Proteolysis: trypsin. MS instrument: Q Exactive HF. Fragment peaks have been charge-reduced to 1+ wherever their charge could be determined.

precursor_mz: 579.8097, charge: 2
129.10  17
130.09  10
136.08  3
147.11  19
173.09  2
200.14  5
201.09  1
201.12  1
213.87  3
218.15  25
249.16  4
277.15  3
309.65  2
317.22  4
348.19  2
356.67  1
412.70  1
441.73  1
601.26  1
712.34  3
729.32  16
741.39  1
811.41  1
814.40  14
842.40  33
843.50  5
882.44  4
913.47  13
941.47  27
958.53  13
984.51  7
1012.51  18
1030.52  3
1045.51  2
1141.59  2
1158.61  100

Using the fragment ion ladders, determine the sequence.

Precursor record: m/z 579.8097 | charge 2+ | neutral mass 1157.605 Da.

y series, C-terminal end first, starting from the mass of water plus a proton (19.018):
y1 147.11: +128.09 = K
y2 218.15: +71.04 = A
y3 317.22: +99.07 = V
y 843.50: +526.28 = a gap, not read here
y 958.53: +115.03 = D
End of the y ladder to MH+: 200.08 = a gap, perhaps A + E

The b ladder begins at 1.007 (a proton) and is read from the N-terminus:
b2 201.09: +200.08 = a gap, perhaps A + E
b 601.26: +400.17 = a gap, not read here
b 729.32: +128.06 = Q
b 842.40: +113.08 = L/I
b 941.47: +99.07 = V
b 1012.51: +71.04 = A
Remainder from the last b ion to MH+ minus water: 128.09 = K

From b 601.26, y 843.50 and the neutral mass: 285.14 = a gap, perhaps E + R, or V + W

Sequence with mass gaps: [gap 200.08]D[gap 285.14]QLVAK. Read L as L or I.

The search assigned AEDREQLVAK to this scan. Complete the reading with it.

Gap 200.08 -> AE (200.080)
Gap 285.14 -> RE (285.144)
Calculated mass 1157.604 Da; observed 1157.605 Da.

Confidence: confident, 99%
Fragment matches: p (1158.61), b7 (842.40), b8 (941.47), y2 (218.15), y1 (147.11), b9 (1012.51), y1-H2O (129.10), b6 (729.32), a7 (814.40), a8 (913.47), y8 (958.53), y1-NH3 (130.09), a9 (984.51), y7 (843.50), y2-H2O (200.14), y3 (317.22), a2 (173.09), b5 (601.26), y2-NH3 (201.12), b2 (201.09), b7-H2O 2+ (412.70)